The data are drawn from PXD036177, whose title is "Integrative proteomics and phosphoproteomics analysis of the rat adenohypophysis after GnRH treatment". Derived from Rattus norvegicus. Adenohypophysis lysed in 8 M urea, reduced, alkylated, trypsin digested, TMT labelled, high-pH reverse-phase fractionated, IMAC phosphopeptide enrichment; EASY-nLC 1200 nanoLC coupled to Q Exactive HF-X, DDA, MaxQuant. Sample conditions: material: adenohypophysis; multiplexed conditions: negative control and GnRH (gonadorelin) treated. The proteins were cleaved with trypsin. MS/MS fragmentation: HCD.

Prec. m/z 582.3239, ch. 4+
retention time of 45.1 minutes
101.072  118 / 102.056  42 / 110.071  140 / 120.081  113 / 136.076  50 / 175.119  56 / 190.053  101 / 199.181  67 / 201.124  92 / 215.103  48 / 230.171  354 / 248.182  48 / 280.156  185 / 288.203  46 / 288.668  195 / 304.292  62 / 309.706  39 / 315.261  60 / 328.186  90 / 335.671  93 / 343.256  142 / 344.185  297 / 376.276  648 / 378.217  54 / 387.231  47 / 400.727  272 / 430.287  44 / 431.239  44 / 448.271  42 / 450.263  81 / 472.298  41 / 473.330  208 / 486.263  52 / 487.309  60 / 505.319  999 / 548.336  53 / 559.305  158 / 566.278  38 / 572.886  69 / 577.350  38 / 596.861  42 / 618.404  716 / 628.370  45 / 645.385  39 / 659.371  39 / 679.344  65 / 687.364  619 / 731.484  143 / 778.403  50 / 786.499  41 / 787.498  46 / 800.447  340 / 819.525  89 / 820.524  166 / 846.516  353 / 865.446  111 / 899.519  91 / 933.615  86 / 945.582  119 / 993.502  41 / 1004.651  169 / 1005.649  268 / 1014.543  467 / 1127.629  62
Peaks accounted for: 101.072 immonium Q, 102.056 immonium E, 190.053 b1, 230.171 tag ion, 376.276 y1, 473.330 y2, 548.336 y8++, 596.861 y9++, 645.385 y10++
Assignment: [Acetyl]-M[Oxidation]QAGPVQAVPPPPPVVTEPK[TMT6plex] (prob. 0.90)
Modified residues: acetylation on the N-terminus, oxidation on M1 and a TMT 6/10/11-plex tag on K20
Molecular formula: C103[13C]4H173N24[15N]O30S
Calculated mass: 2325.2605 Da
Mass error: +2.6 ppm
Cleavages seen: 6 of 19
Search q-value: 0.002
Observed mass: 2325.266 Da